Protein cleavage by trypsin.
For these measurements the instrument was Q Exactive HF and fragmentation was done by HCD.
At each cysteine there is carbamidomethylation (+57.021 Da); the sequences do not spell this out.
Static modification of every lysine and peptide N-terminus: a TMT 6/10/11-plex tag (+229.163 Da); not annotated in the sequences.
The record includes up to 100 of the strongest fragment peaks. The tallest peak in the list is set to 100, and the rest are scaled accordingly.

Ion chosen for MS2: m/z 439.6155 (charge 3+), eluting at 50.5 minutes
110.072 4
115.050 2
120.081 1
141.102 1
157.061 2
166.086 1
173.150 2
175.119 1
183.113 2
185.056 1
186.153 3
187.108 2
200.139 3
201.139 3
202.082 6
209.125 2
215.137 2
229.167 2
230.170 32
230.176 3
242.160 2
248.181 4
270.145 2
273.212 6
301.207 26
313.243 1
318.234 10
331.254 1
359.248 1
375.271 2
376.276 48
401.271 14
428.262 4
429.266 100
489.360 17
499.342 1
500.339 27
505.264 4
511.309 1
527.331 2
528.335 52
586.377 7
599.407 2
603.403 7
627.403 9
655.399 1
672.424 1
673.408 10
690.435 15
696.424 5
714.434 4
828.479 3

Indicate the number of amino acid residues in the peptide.
The peptide has 8 residues.

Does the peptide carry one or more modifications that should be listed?
None to report.

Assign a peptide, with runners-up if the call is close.
AQVVSNLK
ID confidence: confident
Next best: none found

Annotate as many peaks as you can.
429.266 b2, 528.335 b3, 376.276 y1, 230.170 tag ion, 500.339 a3, 301.207 b1, 489.360 y2, 690.435 y4, 401.271 a2, 673.408 y4-NH3, 627.403 b4, 586.377 y3-NH3, 603.403 y3, 273.212 a1, 202.082 SN internal, 696.424 b5-H2O, 714.434 b5, 828.479 b6, 599.407 a4, 187.108 VS internal, 359.248 y1-NH3, 511.309 b3-NH3, 672.424 y4-H2O

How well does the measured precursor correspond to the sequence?
From the calculated m/z, 439.6149, an error of +1.3 ppm follows.